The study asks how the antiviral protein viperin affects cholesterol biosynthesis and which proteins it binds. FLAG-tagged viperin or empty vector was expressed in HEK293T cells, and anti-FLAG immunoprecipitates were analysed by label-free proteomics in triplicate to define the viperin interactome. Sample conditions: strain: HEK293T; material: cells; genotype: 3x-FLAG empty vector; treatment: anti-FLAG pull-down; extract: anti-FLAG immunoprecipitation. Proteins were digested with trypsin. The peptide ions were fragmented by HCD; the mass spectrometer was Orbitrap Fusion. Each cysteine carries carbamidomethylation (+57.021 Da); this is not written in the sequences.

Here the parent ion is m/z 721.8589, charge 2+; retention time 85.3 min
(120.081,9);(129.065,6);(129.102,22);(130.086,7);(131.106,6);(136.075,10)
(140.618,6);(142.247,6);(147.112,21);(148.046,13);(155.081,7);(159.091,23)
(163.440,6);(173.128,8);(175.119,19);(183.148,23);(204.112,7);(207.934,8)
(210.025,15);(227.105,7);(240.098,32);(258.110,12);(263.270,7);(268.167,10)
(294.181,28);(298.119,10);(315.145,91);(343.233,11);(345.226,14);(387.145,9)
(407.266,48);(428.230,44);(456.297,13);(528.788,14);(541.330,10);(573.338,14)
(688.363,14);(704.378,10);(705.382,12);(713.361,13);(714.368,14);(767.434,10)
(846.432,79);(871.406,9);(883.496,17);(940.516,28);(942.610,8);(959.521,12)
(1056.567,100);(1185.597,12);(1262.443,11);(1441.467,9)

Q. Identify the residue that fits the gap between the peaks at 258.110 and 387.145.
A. gap=129.035; residue=glutamate (E); residue mass=129.043

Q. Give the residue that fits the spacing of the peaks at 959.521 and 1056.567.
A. Here the gap is 97.046, a match for proline (P) with its residue mass of 97.053.

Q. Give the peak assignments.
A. 175.119 (y1 +R); 345.226 (y3 +AV); 573.338 (y5 +LD); 688.363 (y6 +D); 846.432 (y8 +GT); 959.521 (y9 +I); 1056.567 (y10 +P); 528.788 (y10 2+); 1185.597 (y11 +E); 258.110 (b2 +EQ); 387.145 (b3 +E); 240.098 (b2-H2O); 268.167 (internal PIG)

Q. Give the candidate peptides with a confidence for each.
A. EQEPIGTDLDAVR
Assignment confidence: 0.99
Next best: none

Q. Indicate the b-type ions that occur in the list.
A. b2 and b3.